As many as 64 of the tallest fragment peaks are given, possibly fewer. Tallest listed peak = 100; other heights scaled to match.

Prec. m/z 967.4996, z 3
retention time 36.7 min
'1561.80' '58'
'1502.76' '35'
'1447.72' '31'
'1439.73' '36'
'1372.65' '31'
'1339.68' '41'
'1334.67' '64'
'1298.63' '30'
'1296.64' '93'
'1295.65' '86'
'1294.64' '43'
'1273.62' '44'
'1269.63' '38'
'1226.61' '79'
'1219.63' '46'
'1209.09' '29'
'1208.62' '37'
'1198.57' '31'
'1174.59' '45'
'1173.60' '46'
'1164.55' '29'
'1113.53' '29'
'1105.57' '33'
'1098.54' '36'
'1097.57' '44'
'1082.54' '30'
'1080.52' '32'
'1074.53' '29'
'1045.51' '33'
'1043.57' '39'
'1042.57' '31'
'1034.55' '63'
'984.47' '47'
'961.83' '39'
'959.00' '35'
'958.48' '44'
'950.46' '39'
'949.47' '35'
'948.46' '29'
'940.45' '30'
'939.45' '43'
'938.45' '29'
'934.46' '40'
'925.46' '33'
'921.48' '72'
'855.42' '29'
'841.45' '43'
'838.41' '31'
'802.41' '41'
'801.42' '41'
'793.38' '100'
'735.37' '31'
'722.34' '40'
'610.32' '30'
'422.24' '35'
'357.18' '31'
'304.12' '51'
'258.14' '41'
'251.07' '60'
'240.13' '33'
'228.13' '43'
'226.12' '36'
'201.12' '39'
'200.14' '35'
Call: KNLEAANNELEINLDNALKANGEFQK, probability 99%
Formula: C124H202N36O44
Calculated monoisotopic mass: 2899.4676 Da
Share of listed intensity explained: 40%
Protein: Myosin motor domain-containing protein (pdam_00004233, A0A3M6UH47)
Protein positions: 1602-1627
Neutral mass: 2899.477 Da
Stretches of unproven order: K1-E4, A5-N8, N13-L14, N16-A17, N21-E23, F24-K26
Marked peaks:
m/z 226.12: b2-NH3
m/z 258.14: y2-NH3
m/z 357.18: int. NLE
m/z 422.24: y3
m/z 610.32: y11++
m/z 722.34: y6
m/z 793.38: y7
m/z 838.41: b8-NH3
m/z 855.42: b8
m/z 921.48: y8
m/z 925.46: b17-NH3++
m/z 959.00: y17++
m/z 961.83: p-NH3+++
m/z 984.47: b9
m/z 1034.55: y9
m/z 1080.52: b10-NH3
m/z 1097.57: b10
m/z 1208.62: y22++
m/z 1219.63: y11
m/z 1226.61: b11
m/z 1334.67: y12
m/z 1339.68: b12
m/z 1561.80: y14

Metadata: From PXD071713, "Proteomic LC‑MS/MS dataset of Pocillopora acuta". Organism: Pocillopora acuta. Experimental condition: material: whole larvae (pool of 10); time: planula larva. Protein cleavage by trypsin. Spectra were recorded on Q Exactive HF using HCD fragmentation.